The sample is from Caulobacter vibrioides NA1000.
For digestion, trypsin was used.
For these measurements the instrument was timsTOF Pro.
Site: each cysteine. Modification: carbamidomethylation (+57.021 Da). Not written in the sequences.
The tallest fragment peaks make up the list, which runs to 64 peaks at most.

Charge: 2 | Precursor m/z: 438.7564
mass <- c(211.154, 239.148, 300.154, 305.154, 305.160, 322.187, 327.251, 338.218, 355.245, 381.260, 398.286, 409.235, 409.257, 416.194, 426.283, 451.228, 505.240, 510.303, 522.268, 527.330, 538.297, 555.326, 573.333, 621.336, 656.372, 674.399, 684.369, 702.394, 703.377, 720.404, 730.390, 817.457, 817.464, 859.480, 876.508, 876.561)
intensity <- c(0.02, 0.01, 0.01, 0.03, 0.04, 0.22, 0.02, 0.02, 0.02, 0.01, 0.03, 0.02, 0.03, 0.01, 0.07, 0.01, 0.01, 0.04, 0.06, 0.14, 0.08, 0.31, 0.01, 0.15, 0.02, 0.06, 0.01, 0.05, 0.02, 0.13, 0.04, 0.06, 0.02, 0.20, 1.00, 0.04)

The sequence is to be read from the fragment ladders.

Precursor at m/z 438.7564 and 2+, hence neutral mass 875.498 Da.

In the y series, reading runs from the C-terminus and begins at water plus a proton (19.018):
y2 322.187: +303.169 = a gap (could be F + R, in either order)
y3 451.228: +129.041 = E
y4 522.268: +71.040 = A
y5 621.336: +99.068 = V
y6 720.404: +99.068 = V
MH+ exceeds the last y ion by 156.10, corresponding to R

b series read N-terminus first; origin at a proton (1.007):
b 355.245: +354.238 = a gap that this step does not resolve
b 426.283: +71.038 = A
b 555.326: +129.043 = E
b 702.394: +147.068 = F
Remainder from the last b ion to MH+ minus water: 156.10 = R

The peptide comes out as RVVAEFR, calculated mass 875.498 Da.

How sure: 99%
Peak annotations: b2-NH3 at 239.148; VAE internal at 300.154; y2-NH3 at 305.160; y2 at 322.187; a3 at 327.251; b3-NH3 at 338.218; b3 at 355.245; a4 at 398.286; b4-NH3 at 409.257; b4 at 426.283; y3 at 451.228; y4-NH3 at 505.240; y4 at 522.268; a5 at 527.330; b5-NH3 at 538.297; b5 at 555.326; y5 at 621.336; a6 at 674.399; b6 at 702.394; y6-NH3 at 703.377; y6 at 720.404; precursor at 876.508